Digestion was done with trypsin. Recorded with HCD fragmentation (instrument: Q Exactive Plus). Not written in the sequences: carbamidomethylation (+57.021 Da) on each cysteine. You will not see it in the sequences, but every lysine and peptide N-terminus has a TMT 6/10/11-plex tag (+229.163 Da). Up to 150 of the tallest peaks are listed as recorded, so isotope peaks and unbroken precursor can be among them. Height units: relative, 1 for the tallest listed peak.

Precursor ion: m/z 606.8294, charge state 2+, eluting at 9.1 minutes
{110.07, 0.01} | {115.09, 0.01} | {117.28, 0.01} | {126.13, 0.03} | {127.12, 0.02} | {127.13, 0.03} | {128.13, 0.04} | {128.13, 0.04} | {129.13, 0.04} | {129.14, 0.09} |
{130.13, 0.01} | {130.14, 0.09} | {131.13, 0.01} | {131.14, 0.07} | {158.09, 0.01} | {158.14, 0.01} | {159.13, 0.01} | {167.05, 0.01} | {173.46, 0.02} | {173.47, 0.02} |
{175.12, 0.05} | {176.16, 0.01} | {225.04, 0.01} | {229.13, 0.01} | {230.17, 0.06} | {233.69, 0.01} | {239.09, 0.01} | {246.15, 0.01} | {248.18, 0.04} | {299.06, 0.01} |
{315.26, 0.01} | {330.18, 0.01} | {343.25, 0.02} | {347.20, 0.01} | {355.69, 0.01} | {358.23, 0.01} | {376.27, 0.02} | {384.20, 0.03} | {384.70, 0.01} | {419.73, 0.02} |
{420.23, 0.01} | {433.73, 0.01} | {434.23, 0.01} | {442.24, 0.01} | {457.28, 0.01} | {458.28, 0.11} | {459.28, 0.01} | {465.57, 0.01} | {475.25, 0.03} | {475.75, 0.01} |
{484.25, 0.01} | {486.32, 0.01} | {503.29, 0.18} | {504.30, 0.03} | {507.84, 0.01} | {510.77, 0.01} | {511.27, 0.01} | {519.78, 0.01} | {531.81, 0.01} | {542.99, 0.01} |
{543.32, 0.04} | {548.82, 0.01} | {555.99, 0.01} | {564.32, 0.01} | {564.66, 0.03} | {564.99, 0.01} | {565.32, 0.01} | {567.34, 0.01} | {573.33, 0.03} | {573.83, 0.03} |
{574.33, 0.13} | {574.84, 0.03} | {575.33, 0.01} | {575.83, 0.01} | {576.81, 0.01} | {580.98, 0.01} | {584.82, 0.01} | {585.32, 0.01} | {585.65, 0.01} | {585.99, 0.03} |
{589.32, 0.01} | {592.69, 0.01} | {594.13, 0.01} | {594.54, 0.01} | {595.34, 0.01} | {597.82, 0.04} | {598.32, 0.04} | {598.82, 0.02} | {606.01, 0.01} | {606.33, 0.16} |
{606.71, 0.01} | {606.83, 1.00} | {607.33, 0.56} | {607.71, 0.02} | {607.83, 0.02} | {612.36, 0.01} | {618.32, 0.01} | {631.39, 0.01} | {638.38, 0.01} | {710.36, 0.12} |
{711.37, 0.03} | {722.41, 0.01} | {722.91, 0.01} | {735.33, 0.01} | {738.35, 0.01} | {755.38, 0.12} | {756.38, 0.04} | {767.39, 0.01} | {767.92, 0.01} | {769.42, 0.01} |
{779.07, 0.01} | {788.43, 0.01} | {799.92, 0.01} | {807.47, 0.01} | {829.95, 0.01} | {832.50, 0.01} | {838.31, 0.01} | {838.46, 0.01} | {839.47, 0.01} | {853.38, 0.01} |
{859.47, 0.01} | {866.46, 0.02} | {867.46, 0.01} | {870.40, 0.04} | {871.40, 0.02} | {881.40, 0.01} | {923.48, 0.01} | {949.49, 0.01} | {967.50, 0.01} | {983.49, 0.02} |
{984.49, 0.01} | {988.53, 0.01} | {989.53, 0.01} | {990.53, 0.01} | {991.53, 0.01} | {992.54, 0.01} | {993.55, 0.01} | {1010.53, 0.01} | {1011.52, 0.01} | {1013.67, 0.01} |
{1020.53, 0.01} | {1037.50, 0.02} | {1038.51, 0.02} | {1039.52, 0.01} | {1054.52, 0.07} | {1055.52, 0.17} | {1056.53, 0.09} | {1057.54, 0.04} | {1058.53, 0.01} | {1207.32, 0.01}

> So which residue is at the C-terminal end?
Arginine, R.

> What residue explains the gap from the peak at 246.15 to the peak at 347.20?
Peak-to-peak difference 101.05; matches threonine (T), residue mass 101.05.

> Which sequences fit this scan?
LDHDGVTAR, 0.99

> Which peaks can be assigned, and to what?
110.07: imm H
126.13: reporter
127.12: reporter
127.13: reporter
128.13: reporter
128.13: reporter
129.13: reporter
129.14: reporter
130.13: reporter
130.14: reporter
131.13: reporter
131.14: reporter
158.09: y1-NH3
175.12: y1
229.13: y2-NH3
230.17: cleaved tag
246.15: y2
315.26: a1
330.18: y3-NH3
343.25: b1
347.20: y3
355.69: b4^2
384.20: b5^2
384.70: b5^2 M+1
433.73: b6^2
434.23: b6^2 M+1
458.28: b2
459.28: b2 M+1
475.25: b7-H2O^2
475.75: b7-H2O^2 M+1
484.25: b7^2
503.29: y5
504.30: y5 M+1
510.77: b8-H2O^2
511.27: b8-H2O^2 M+1
519.78: b8^2
595.34: b3
597.82: precursor-H2O^2
598.32: precursor-H2O^2 M+1
606.83: precursor^2
607.33: precursor^2 M+1
607.83: precursor^2 M+2
618.32: y6
710.36: b4
711.37: b4 M+1
738.35: y7-NH3
755.38: y7
756.38: y7 M+1
767.39: b5
838.46: a6
839.47: a6 M+1
853.38: y8-NH3
866.46: b6
867.46: b6 M+1
870.40: y8
871.40: y8 M+1
949.49: b7-H2O
967.50: b7
1020.53: b8-H2O